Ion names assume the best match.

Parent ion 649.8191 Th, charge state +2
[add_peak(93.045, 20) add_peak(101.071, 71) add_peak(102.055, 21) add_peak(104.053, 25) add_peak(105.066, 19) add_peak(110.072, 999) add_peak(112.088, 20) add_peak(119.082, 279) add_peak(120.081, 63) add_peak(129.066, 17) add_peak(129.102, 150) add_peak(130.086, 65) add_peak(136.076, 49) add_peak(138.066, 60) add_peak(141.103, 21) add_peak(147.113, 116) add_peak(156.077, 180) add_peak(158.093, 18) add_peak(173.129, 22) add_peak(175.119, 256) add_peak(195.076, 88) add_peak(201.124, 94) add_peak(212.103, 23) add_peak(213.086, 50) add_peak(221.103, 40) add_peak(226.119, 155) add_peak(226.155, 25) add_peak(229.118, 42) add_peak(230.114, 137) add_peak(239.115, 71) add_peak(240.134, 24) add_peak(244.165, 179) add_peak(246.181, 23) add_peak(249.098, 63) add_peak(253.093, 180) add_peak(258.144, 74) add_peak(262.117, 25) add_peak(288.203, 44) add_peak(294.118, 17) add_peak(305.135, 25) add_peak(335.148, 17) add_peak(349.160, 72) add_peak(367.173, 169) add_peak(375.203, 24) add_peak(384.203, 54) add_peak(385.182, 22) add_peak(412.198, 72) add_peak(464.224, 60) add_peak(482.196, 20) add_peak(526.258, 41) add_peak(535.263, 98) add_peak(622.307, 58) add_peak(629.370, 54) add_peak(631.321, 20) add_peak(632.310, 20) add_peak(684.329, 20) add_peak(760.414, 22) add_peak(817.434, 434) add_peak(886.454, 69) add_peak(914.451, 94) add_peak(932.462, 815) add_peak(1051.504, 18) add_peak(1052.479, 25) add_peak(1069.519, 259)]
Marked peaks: immonium Q (101.07); immonium M (104.05); immonium H (110.07); immonium R-NH3 (112.09); y1-NH3 (158.09); y1 (175.12); b2-H2O (212.10); b2-NH3 (213.09); b2 (230.11); internal-HN[+0.9840] (253.09); y2 (288.20); b3-H2O (349.16); b3 (367.17); b4 (482.20); y9²⁺ (535.26); y5 (629.37); y6 (760.41); y7 (817.43); y8 (932.46); y9 (1069.52)
Putative peptide: TQHN[+0.9840]GMNNIIR (0.99)
Mods: deamidation on N4; Elemental formula: C52H87N19O18S; Monoisotopic mass: 1297.6197 Da; Precursor error: +3.0 ppm; Share of listed intensity explained: 59%; Organism: Homo sapiens; Measured neutral mass: 1297.624 Da; Residues the ladder does not order: T1-Q2, N7-I9

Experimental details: The specimen is from Homo sapiens. Recorded for this sample: material: cell line; strain: OVCAR3. Cleavage enzyme: trypsin. Fragmentation method: HCD.